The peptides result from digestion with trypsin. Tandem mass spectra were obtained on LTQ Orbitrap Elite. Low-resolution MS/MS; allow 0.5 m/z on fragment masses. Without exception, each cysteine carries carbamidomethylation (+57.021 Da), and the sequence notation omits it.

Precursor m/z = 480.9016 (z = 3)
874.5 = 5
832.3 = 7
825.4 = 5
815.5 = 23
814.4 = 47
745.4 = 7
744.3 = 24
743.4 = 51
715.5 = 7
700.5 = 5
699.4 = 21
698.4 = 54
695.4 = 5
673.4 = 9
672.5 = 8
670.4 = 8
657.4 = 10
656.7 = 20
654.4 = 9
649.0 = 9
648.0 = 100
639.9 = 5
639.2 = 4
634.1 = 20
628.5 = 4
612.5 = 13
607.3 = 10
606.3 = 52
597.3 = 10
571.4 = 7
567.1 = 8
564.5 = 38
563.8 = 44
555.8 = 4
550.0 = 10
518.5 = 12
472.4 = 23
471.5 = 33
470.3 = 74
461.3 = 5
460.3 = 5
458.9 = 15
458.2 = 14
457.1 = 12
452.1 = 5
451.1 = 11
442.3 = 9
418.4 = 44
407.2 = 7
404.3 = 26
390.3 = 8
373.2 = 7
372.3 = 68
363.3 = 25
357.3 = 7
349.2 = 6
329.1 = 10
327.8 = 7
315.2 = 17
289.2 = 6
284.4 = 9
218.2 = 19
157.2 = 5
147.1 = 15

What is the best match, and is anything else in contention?
REAIPMHMCPAK
Estimated confidence: 99%
Next best: -

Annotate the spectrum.
648.0 is b11^2; 470.3 is b4; 372.3 is y6^2; 698.4 is b6; 606.3 is y5; 743.4 is y6; 418.4 is b7^2; 563.8 is b9^2; 744.3 is y6 isotope; 699.4 is b6 isotope; 218.2 is y2; 315.2 is y3; 147.1 is y1; 458.2 is y4-NH3; 612.5 is b10^2; 607.3 is y5 isotope; 329.1 is a3; 284.4 is b5^2; 442.3 is a4; 357.3 is b3; 874.5 is y7

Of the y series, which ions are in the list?
y1, y2, y3, y5, y6 and y7.

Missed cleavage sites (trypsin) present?
Yes; the enzyme missed 1, after R1.

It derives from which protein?
Large ribosomal subunit protein uL15/eL18 domain-containing protein (Tb05.6E7.1030, Q57U68), residues 18 to 29.

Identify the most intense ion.
m/z 648.0 is assigned as b11^2, that is, the first 11 residues (REAIPMHMCPA), charge 2+.